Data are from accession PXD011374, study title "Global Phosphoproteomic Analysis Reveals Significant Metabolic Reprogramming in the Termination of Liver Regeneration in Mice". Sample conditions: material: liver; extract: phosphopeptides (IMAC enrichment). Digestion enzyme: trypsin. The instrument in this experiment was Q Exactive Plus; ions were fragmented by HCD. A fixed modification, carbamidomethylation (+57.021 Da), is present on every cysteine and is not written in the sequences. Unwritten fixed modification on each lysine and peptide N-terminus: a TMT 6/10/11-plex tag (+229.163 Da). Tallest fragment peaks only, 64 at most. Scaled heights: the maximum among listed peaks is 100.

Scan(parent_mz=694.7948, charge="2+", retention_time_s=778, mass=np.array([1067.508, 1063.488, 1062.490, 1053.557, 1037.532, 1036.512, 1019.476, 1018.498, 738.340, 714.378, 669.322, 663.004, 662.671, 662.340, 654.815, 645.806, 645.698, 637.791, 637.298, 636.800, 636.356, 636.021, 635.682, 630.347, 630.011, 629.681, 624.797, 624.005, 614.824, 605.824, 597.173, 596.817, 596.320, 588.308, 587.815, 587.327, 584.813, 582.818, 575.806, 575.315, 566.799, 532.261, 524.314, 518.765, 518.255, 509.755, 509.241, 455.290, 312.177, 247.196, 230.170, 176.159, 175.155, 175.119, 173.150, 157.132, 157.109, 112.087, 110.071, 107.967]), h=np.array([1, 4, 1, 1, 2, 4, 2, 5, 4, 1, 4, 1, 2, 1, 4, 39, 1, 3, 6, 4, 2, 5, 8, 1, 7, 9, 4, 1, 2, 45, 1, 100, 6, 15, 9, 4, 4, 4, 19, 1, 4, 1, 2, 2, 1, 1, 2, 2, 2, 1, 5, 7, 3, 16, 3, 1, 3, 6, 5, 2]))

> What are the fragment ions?
175.119 [y1]; 312.177 [y2]; 532.261 [y4]; 669.322 [y5]; 157.109 [y1-H2O]; 738.340 [y6-H3PO4]; 455.290 [b2-H3PO4]; 645.806 [p-H3PO4++]; 110.071 [imm. H]; 112.087 [imm. R-NH3]; 230.170 [intact tag]

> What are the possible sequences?
S(+79.97)RS(+79.97)HGYHR
Estimated confidence: 99%

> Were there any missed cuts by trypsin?
The enzyme failed to cut after R2, giving a count of 1.

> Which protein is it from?
E3 ubiquitin-protein ligase RBBP6 (Rbbp6, P97868), residues 749 to 756.